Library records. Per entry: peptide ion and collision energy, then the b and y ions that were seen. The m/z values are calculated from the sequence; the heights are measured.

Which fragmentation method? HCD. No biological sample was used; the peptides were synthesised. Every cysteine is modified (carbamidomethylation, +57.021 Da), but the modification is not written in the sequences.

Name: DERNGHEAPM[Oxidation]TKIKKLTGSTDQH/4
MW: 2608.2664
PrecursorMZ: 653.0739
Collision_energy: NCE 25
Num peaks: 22
156.077 100 y1
284.135 15 y2
355.154 16 b6++
419.676 40 b7++
455.194 66 b8++
493.749 12 y9++
541.935 8 b14+++
567.638 39 y15+++
584.633 20 b15+++
591.317 22 y16+++
614.338 7 y11++
622.328 24 b16+++
656.011 19 b17+++
745.311 17 y7
748.352 11 b13++
776.053 69 b21+++
818.740 26 b22+++
838.344 22 b7
850.954 38 y15++
858.395 16 y8
886.472 11 y16++
909.381 16 b8

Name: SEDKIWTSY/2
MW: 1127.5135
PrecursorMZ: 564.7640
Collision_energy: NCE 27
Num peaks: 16
182.081 100 y1
217.082 32 b2
269.113 77 y2
332.109 5 b3
370.161 10 y3
380.187 2 b6++
430.711 4 b7++
460.204 12 b4
556.240 9 y4
573.288 31 b5
759.367 24 b6
797.419 5 y6
860.415 31 b7
912.446 49 y7
947.447 24 b8
1041.489 3 y8

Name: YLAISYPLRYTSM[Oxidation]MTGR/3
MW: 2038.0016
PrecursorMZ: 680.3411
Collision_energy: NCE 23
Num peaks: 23
175.119 1 y1
277.155 33 b2
333.188 1 y3
348.192 23 b3
349.652 1 y6++
461.276 5 b4
539.308 1 b9++
548.308 2 b5
559.758 1 y9++
611.264 1 y5
616.300 1 y10++
664.826 15 y11++
671.364 1 b11++
698.296 2 y6
711.371 1 b6
746.358 13 y12++
789.874 56 y13++
799.344 1 y7
846.416 29 y14++
853.918 1 b14++
881.934 100 y15++
938.476 5 y16++
962.407 1 y8

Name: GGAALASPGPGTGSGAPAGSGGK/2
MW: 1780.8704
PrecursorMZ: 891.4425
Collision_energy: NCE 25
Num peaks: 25
147.113 1 y1
186.087 1 b3
257.124 3 b4
261.156 2 y3
348.188 1 y4
405.209 2 y5
441.246 5 b6
528.278 32 b7
550.770 1 y14++
573.299 13 y7
579.281 1 y15++
625.330 2 b8
627.807 36 y16++
671.323 3 y17++
701.358 2 y9
788.390 2 y10
845.411 4 y11
937.474 1 b12
946.459 1 y12
1100.533 7 y14
1157.555 5 y15
1209.586 3 b16
1254.607 100 y16
1341.639 4 y17
1412.676 2 y18

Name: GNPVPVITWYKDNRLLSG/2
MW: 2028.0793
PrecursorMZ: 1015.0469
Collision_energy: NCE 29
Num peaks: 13
172.072 8 b2
269.124 70 b3
368.193 27 b4
659.383 12 y6
733.394 8 y12++
774.410 9 y7
831.454 86 y14++
929.515 34 y16++
1065.569 18 y9
1251.648 17 y10
1352.696 14 y11
1465.780 10 y12
1661.901 100 y14

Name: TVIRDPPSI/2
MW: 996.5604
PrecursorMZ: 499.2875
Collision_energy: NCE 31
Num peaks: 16
132.102 24 y1
201.123 34 b2
219.134 3 y2
293.171 10 b5++
316.187 12 y3
341.698 10 b6++
390.224 4 b7++
413.239 17 y4
470.309 8 b4
585.336 52 b5
682.388 43 b6
684.367 17 y6
779.441 14 b7
797.452 100 y7
866.473 36 b8
896.520 4 y8

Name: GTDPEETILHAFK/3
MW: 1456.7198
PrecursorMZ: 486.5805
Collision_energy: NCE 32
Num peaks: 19
147.113 24 y1
159.076 34 b2
251.642 6 y4++
274.103 6 b3
294.181 24 y2
308.184 5 y5++
364.726 3 y6++
365.218 34 y3
415.250 7 y7++
479.771 7 y8++
502.277 55 y4
544.293 11 y9++
592.819 100 y10++
615.361 54 y5
650.333 9 y11++
728.445 25 y6
829.493 42 y7
958.536 64 y8
1087.578 40 y9

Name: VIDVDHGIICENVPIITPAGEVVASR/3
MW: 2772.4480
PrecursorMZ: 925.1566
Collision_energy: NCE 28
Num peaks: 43
175.119 2 y1
213.160 7 b2
262.151 2 y2
328.187 5 b3
333.188 4 y3
427.255 1 b4
432.257 4 y4
443.243 33 y9++
481.769 1 b9++
493.767 11 y10++
531.325 5 y5
542.282 1 b5
550.309 1 y11++
561.784 3 b10++
626.306 7 b11++
655.377 69 y13++
660.367 2 y6
679.341 5 b6
683.327 23 b12++
704.912 2 y14++
717.389 12 y7
732.861 33 b13++
736.362 5 b7
781.388 3 b14++
788.426 6 y8
837.930 1 b15++
849.446 21 b8
885.479 100 y9
894.472 1 b16++
944.995 2 b17++
962.531 27 b9
986.527 47 y10
1099.611 29 y11
1122.561 5 b10
1212.695 6 y12
1223.642 1 y23++
1251.604 6 b11
1309.747 77 y13
1365.647 19 b12
1464.715 42 b13
1674.852 1 b15
1787.936 1 b16
1888.984 1 b17

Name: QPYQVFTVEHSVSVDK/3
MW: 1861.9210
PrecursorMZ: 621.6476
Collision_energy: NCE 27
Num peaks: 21
147.113 15 y1
262.140 12 y2
386.203 15 y7++
389.182 14 b3
448.240 6 y4
450.725 9 y8++
547.309 3 y5
550.783 34 y10++
615.301 25 b10++
616.309 92 b5
624.317 100 y11++
634.341 19 y6
673.851 62 y12++
737.880 13 y13++
771.400 15 y7
801.402 2 b14++
819.412 23 y14++
900.442 14 y8
999.511 11 y9
1100.558 6 y10
1247.627 2 y11

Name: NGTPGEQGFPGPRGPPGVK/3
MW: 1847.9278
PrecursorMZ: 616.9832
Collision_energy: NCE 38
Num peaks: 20
147.113 42 y1
172.072 14 b2
246.181 4 y2
273.119 17 b3
400.255 4 y4
481.283 22 y10++
497.308 6 y5
554.330 6 y6
554.817 4 y11++
583.327 9 y12++
647.357 4 y13++
740.389 29 y15++
788.915 17 y16++
807.484 5 y8
864.505 11 y9
961.558 100 y10
1108.626 11 y11
1165.648 17 y12
1293.706 6 y13
1479.770 5 y15